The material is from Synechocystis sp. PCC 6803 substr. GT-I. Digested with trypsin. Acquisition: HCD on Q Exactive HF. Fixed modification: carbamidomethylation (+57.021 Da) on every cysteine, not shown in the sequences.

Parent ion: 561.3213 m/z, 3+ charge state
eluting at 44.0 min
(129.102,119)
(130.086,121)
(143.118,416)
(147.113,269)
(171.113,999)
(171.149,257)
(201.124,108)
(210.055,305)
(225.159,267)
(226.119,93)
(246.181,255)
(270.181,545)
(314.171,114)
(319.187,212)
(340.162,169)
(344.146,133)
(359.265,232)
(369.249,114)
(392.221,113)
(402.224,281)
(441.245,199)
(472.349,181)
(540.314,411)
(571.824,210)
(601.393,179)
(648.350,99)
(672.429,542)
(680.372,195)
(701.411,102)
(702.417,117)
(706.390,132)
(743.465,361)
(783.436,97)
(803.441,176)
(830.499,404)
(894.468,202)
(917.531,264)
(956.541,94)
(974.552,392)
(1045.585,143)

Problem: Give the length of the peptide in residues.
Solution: The peptide has 19 residues.

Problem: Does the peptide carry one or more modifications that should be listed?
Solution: No, none to report.

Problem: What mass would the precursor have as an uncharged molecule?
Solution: Result 1680.942 Da; calc: (m/z − 1.00728) × 3.

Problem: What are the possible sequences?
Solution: VAVVGGGPAGSSAAEILVK, 99%

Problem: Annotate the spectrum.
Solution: 147.11 y1 +K | 246.18 y2 +V | 359.27 y3 +L | 472.35 y4 +I | 601.39 y5 +E | 672.43 y6 +A | 743.47 y7 +A | 830.50 y8 +S | 917.53 y9 +S | 974.55 y10 +G | 1045.59 y11 +A | 571.82 y12^2+ +P | 171.11 b2 +VA | 270.18 b3 +V | 369.25 b4 +V | 540.31 b7 +GGG | 129.10 y1-18 | 130.09 y1-17 | 956.54 y10-18 | 648.35 y15-18^2+ | 783.44 y18-17^2+ | 143.12 a2 | 226.12 internal GPA | 314.17 internal AEI